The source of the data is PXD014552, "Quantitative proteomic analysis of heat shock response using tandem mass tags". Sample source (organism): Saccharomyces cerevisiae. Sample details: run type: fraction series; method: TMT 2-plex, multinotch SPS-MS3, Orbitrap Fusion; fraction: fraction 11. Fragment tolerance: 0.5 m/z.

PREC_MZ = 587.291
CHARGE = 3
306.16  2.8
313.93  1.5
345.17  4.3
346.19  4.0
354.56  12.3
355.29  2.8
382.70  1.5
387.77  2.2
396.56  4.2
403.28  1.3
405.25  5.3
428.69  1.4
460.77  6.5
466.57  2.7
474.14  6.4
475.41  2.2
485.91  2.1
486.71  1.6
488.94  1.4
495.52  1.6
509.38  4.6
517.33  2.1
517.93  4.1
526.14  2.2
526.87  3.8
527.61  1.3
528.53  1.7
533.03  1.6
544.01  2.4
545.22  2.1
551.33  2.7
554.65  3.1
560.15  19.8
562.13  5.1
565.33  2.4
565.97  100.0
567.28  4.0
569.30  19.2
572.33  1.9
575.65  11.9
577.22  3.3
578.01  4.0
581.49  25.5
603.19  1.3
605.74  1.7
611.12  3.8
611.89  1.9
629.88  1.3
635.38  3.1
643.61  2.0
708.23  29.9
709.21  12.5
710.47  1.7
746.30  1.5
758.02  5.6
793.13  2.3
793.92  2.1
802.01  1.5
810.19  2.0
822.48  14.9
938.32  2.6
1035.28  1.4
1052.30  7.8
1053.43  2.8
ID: (tmt)-TSGSM(ox)TQNPHEVAR (confident)
Formula: C68[13C]4H119N22[15N]O26S | Theoretical neutral mass: 1758.8522 Da | Cleavages seen: 8 of 13 | Protein: Histone acetyltransferase ESA1 (ESA1, Q08649) | Protein positions: 150-163 | Species: Saccharomyces cerevisiae | Observed mass: 1758.851 Da | Order taken from the database: T1-S4, V12-R14
Fragment assignments:
345.17,y3
474.14,y4
611.12,y5
708.23,y6
354.56,y6²⁺
822.48,y7
526.14,y9²⁺
562.13,b4
810.19,b6
938.32,b7
1052.30,b8
575.65,b9²⁺
565.97,b9-H2O²⁺
581.49,p-H2O³⁺
1053.43,b8 M+1